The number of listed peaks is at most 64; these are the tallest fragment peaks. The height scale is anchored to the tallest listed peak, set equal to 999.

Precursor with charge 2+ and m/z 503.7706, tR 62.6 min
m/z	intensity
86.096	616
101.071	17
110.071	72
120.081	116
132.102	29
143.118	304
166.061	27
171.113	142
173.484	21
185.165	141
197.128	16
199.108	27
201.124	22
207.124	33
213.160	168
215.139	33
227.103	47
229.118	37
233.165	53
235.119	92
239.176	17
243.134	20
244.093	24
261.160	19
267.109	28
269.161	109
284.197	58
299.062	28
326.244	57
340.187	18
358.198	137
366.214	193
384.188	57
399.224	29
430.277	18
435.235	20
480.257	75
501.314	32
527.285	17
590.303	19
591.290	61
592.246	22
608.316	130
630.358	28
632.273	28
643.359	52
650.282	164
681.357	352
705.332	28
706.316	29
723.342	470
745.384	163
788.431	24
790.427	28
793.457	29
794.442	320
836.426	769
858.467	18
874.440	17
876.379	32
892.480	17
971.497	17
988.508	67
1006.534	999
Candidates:
* GLLDQNPHL [0.99]
Mods: none | Monoisotopic mass: 1005.5243 Da | Error: +2.3 ppm | Intensity explained: 64% | Protein match: Amyloid beta precursor like protein 1 (APLP1, P51693) | Residues: 465-473 | Protein's organism: Homo sapiens
Labelled peaks:
immonium L/I 86.096
immonium Q 101.071
immonium H 110.071
y1 132.102
a2 143.118
b2 171.113
int LD-CO 201.124
int PH-CO 207.124
int LD 229.118
int PH 235.119
int DQ 244.093
y2 269.161
b3 284.197
y3 366.214
b4 399.224
y4 480.257
b5 527.285
y5-NH3 591.290
y5 608.316
y6-H2O 705.332
y6-NH3 706.316
y6 723.342
y7 836.426
precursor 1006.534

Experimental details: Source species: Homo sapiens. Recorded for this sample: run type: fraction series; strain: SK-N-MC expressing HLA-A*02:01; material: cells; health: Ewing sarcoma; treatment: untreated; extract: HLA class I peptides (bb7.2 immunoprecipitation); fraction: 1. Enzyme field: none; sample not digested. Instrument for these spectra: Orbitrap Fusion.